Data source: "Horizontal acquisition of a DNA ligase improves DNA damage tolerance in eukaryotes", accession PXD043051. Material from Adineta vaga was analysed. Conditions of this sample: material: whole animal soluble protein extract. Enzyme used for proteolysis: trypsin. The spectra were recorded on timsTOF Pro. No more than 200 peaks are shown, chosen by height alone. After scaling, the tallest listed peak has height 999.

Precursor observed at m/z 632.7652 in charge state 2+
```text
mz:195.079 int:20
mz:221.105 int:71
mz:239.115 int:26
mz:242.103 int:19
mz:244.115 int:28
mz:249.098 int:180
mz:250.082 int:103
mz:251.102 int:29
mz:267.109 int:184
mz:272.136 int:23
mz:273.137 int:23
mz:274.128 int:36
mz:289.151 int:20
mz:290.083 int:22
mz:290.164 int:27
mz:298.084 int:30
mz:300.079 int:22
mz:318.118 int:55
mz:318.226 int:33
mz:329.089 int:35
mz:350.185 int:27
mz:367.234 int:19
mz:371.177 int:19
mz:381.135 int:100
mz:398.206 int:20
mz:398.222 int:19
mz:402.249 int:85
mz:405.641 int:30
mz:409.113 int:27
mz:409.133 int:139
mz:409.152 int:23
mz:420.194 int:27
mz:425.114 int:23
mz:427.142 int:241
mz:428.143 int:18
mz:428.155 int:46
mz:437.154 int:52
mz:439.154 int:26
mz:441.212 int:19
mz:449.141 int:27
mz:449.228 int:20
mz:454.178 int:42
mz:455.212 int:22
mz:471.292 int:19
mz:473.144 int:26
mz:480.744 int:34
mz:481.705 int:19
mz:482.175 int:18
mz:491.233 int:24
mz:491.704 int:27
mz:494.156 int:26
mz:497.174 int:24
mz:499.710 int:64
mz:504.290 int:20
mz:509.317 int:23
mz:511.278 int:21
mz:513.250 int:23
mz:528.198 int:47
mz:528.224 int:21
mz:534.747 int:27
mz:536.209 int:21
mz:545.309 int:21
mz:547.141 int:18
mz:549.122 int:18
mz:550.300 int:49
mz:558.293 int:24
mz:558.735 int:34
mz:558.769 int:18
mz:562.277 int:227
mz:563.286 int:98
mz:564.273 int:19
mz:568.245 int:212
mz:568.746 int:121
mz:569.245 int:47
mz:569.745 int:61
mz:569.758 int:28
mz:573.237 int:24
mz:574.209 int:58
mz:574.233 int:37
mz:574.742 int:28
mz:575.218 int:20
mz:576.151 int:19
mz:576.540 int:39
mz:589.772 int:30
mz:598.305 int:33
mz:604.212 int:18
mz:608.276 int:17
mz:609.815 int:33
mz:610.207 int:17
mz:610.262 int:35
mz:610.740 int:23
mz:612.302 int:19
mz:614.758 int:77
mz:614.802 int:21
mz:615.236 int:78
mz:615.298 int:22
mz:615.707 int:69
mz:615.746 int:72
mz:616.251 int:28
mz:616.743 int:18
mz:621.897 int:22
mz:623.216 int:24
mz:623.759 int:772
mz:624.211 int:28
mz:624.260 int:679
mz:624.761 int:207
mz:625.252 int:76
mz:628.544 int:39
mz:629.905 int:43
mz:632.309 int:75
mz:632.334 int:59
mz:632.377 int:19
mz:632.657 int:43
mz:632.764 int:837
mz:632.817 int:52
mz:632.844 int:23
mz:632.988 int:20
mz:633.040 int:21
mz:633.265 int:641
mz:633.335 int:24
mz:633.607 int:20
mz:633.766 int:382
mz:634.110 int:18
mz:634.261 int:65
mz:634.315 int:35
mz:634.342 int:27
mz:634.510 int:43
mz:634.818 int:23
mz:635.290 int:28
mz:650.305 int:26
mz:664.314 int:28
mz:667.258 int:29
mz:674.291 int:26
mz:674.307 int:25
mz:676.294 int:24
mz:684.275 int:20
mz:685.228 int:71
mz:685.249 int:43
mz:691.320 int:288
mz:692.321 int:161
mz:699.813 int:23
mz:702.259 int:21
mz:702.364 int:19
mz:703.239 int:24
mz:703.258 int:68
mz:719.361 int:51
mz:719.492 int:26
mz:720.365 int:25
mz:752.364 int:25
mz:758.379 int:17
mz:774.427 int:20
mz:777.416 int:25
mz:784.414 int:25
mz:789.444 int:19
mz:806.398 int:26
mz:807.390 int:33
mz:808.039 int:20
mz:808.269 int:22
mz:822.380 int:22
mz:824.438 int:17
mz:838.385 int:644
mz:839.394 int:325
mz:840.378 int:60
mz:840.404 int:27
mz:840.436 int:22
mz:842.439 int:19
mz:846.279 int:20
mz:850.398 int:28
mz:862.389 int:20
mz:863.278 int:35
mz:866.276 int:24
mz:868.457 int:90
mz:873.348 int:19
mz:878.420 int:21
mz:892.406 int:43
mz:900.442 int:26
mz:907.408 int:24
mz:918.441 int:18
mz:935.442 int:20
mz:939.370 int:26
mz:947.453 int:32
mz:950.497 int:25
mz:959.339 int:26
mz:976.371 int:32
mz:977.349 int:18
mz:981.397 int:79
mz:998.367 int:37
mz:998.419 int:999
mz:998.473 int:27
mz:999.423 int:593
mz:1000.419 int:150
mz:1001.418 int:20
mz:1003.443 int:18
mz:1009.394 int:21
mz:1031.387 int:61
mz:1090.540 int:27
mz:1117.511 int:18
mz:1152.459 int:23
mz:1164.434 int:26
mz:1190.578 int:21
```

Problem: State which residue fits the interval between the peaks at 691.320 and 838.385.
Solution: The gap is 147.065, which matches phenylalanine (F), residue mass 147.068.

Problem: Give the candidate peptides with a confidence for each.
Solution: EHC(cam)FEC(cam)LNR
P(correct): 99%

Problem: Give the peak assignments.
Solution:
- y7, 998.419
- prec^2+, 632.764
- prec-H2O^2+, 623.759
- prec-H2O^2+ isotope, 624.260
- y6, 838.385
- y7 isotope, 999.423
- y6 isotope, 839.394
- y5, 691.320
- b3, 427.142
- y4, 562.277
- y8^2+, 568.245
- prec-H2O^2+ 2nd isotope, 624.761
- b2, 267.109
- b2-H2O, 249.098
- y5 isotope, 692.321
- y7 2nd isotope, 1000.419
- b3-H2O, 409.133
- y8^2+ isotope, 568.746
- y4 isotope, 563.286
- y3, 402.249
- y7-NH3, 981.397
- b5, 703.258
- y7^2+, 499.710
- y8^2+ 3rd isotope, 569.745
- b4, 574.209
- y8^2+ 2nd isotope, 569.245
- b5-H2O, 685.249
- b6, 863.278
- b7, 976.371
- y6 2nd isotope, 840.404
- a2, 239.115
- y5-NH3, 674.291
- y2-NH3, 272.136
- int(EC(cam)), 290.083
- y7 3rd isotope, 1001.418
- b3 isotope, 428.143

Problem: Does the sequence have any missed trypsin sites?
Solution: Zero.

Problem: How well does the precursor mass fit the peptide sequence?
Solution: Taking 632.7635 as the calculated m/z, the error equals +2.7 ppm.

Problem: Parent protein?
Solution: Uncharacterized protein (XAT740_LOCUS35635, A0A815N0H5, Adineta ricciae), residues 622 to 630 (other genes whose proteins hold it: 1).

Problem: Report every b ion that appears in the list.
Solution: b2, b3, b4, b5, b6 and b7.